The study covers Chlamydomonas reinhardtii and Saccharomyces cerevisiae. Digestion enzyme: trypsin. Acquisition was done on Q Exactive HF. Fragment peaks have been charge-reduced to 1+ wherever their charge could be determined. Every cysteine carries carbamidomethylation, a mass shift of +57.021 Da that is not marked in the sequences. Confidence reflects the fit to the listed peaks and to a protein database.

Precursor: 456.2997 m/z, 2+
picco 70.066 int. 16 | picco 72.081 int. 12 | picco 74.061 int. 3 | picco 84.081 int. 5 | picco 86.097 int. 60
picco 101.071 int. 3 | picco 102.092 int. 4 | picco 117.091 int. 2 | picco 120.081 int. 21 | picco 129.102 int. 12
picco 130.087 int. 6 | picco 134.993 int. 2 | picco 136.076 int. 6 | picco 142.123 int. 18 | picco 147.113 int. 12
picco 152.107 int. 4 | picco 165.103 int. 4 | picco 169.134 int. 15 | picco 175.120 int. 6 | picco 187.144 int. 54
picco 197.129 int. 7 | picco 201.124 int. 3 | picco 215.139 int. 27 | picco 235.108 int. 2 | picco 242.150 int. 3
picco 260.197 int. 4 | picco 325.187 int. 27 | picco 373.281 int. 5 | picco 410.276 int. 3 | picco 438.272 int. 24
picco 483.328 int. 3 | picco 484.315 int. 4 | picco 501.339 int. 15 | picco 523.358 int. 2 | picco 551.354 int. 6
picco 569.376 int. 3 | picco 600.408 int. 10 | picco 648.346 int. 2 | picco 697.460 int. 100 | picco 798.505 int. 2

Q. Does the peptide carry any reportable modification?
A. No, nothing to report.

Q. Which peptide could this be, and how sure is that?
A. {"ITPVQLLK": "99%"}

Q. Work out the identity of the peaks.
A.
ion	m/z
y6	697.460
immonium L/I	86.097
a2	187.144
internal PVQ	325.187
b2	215.139
internal PVQL	438.272
immonium P	70.066
y4	501.339
y1	147.113
immonium V	72.081
y1-H2O	129.102
y5	600.408
b2-H2O	197.129
internal PVQLL	551.354
y1-NH3	130.087
y3	373.281
immonium K-NH3	84.081
y4-NH3	484.315
y2	260.197
immonium T	74.061
immonium Q	101.071
y4-H2O	483.328
internal QL	242.150
y7	798.505

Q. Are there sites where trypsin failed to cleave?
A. No site was missed.

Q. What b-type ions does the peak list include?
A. b2.

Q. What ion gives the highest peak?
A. Identity of m/z 697.460: y6 - the last 6 residues (PVQLLK), charge 1+.